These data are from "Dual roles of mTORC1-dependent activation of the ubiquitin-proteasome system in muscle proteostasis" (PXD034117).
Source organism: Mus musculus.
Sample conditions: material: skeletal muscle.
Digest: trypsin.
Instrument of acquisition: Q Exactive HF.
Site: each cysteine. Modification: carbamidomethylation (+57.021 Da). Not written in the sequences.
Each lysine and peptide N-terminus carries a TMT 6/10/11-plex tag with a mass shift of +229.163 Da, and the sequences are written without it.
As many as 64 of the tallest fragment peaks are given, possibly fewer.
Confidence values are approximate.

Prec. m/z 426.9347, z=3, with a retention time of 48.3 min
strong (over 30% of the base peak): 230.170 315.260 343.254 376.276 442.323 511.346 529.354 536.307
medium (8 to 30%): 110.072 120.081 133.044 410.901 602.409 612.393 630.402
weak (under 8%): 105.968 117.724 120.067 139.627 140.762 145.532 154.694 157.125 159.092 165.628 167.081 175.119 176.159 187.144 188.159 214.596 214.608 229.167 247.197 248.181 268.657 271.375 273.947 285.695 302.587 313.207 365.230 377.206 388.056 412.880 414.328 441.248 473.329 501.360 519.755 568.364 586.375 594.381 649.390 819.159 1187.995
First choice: IVSTLCK [0.99]
Calculated mass: 1277.7783 Da; Error: +3.1 ppm; Matched intensity: 76%; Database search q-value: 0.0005; Species: Mus musculus; Neutral mass: 1277.782 Da; Residues whose order the peaks leave open: none
Marked peaks: C(cam) immonium = 133.044; cleaved tag = 230.170; y2^2 = 268.657; a1 = 315.260; b1 = 343.254; y1 = 376.276; a2 = 414.328; b2 = 442.323; a3 = 501.360; b3-H2O = 511.346; b3 = 529.354; y2 = 536.307; a4 = 602.409; b4-H2O = 612.393; b4 = 630.402; y3 = 649.390